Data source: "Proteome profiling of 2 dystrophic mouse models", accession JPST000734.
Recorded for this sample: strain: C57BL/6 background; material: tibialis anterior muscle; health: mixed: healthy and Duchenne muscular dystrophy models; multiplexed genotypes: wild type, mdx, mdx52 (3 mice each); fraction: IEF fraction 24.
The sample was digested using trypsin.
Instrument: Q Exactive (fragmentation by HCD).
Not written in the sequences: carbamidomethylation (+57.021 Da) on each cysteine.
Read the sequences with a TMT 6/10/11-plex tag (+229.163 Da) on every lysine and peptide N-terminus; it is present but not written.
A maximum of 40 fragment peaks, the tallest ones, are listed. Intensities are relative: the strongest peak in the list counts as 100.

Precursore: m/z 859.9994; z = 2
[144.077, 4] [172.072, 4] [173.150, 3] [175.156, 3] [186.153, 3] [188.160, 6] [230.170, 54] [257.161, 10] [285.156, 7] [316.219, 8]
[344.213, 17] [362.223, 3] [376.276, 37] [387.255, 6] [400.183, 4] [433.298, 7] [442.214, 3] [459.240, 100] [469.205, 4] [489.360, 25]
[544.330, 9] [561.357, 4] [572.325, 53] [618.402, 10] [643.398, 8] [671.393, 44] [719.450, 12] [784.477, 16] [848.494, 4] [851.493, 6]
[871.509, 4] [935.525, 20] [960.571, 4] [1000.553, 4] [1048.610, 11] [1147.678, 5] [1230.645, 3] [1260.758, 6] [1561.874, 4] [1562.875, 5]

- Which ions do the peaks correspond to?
  376.276 = y1 | 489.360 = y2 | 618.402 = y3 | 719.450 = y4 | 848.494 = y5 | 935.525 = y6 | 1048.610 = y7 | 1147.678 = y8 | 1260.758 = y9 | 344.213 = b1 | 459.240 = b2 | 572.325 = b3 | 671.393 = b4 | 784.477 = b5 | 871.509 = b6 | 1000.553 = b7 | 1230.645 = b9 | 442.214 = b2-NH3 | 316.219 = a1 | 544.330 = a3 | 643.398 = a4 | 851.493 = precursor-NH3++ | 230.170 = cleaved tag

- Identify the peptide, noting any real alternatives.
  1. NDLVISETELK | 99%

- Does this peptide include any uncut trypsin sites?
  None present.

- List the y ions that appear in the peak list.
  y1, y2, y3, y4, y5, y6, y7, y8 and y9.

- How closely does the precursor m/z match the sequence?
  We calculate m/z 860.0007, so the error is -1.5 ppm.